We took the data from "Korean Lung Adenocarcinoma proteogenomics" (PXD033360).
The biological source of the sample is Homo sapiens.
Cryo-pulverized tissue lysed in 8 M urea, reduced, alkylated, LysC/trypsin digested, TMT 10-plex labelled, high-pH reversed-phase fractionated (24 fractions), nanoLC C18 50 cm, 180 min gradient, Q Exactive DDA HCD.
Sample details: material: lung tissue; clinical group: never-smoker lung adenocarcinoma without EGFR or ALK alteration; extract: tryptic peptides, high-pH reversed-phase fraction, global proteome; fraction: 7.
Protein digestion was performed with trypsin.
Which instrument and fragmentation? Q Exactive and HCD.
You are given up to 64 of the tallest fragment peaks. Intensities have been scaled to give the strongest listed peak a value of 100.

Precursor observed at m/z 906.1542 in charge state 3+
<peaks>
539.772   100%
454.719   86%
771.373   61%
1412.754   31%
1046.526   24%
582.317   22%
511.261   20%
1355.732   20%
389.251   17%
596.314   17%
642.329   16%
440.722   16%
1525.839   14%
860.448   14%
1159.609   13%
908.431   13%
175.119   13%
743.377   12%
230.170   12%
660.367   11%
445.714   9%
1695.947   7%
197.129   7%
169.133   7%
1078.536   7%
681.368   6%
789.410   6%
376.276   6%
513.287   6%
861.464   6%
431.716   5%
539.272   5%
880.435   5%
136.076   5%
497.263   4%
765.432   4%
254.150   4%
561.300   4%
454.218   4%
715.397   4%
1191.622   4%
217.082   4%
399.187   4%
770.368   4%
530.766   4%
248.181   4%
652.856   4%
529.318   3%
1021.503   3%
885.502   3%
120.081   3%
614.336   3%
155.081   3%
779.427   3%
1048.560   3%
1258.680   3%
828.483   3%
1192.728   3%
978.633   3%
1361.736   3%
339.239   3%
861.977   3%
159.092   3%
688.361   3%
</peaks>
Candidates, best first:
- [+229.1629]-GPEEEHLGILGPVIWAEVGDTIR - very strong
Mods: a TMT 6/10/11-plex tag on the N-terminus; Chemical formula: C120[13C]4H195N30[15N]O37; Calculated mass: 2715.4435 Da; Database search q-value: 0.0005; Protein's organism: Homo sapiens; Observed mass: 2715.441 Da
Ions assigned:
155.081 → internal GP
159.092 → W immonium
169.133 → internal PV-CO
175.119 → y1+
197.129 → internal PV
217.082 → internal DT
230.170 → intact tag
254.150 → internal GPV
389.251 → y3+
445.714 → b6-H2O++
454.719 → b6++
511.261 → b7++
513.287 → b3+
530.766 → b8-H2O++
539.772 → b8++
561.300 → y5+
596.314 → b9++
614.336 → a4+
642.329 → b4+
652.856 → b10++
660.367 → y6+
681.368 → b11++
743.377 → a5+
771.373 → b5+
779.427 → b13++
789.410 → y7+
860.448 → y8+
880.435 → a6+
908.431 → b6+
1046.526 → y9+
1078.536 → b8+
1159.609 → y10+
1191.622 → b9+
1258.680 → y11+
1355.732 → y12+
1361.736 → b11+
1412.754 → y13+
1525.839 → y14+
1695.947 → y16+